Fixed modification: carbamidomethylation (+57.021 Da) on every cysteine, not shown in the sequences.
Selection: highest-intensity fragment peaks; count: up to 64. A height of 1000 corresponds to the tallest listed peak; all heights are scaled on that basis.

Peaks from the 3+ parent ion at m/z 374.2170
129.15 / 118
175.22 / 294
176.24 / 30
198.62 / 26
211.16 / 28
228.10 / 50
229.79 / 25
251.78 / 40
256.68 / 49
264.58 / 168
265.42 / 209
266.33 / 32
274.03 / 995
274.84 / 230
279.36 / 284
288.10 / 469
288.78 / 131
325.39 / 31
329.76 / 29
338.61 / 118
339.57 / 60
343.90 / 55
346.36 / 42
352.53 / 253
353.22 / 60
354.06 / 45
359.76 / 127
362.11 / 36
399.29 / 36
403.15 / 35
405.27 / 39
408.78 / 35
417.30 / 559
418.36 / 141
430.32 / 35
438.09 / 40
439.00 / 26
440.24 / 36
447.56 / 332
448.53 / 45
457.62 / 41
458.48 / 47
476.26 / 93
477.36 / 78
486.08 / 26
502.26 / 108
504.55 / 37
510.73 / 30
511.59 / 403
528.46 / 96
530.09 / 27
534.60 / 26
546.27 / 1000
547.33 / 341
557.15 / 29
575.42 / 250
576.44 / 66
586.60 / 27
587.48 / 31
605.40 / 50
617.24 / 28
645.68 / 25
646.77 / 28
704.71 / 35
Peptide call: VKFTVEELR
How sure: very strong, 99%
Monoisotopic mass: 1119.6288 Da | Explained intensity: 69% | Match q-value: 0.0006 | Neutral mass: 1119.629 Da
What each peak is: y1 at 175.22 | b2-NH3 at 211.16 | b2 at 228.10 | y4 2+ at 274.03 | b5-H2O 2+ at 279.36 | y2 or b5 2+ at 288.10 | b6 2+ at 352.53 | y3-H2O at 399.29 | y3 at 417.30 | y3 isotope at 418.36 | y7 2+ at 447.56 | b4 at 476.26 | y8-H2O 2+ at 502.26 | y8 2+ at 511.59 | y4 at 546.27 | y4 isotope at 547.33 | b5 at 575.42 | b5 isotope at 576.44

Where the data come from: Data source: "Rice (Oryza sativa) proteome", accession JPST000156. Sample origin: Oryza sativa. Recorded for this sample: material: undifferentiated cultured cells; extract: tryptic digest; fraction: IEF fraction 4. The proteins had been digested by trypsin. Recorded on LTQ Orbitrap. Low-resolution MS/MS; allow 0.5 m/z on fragment masses.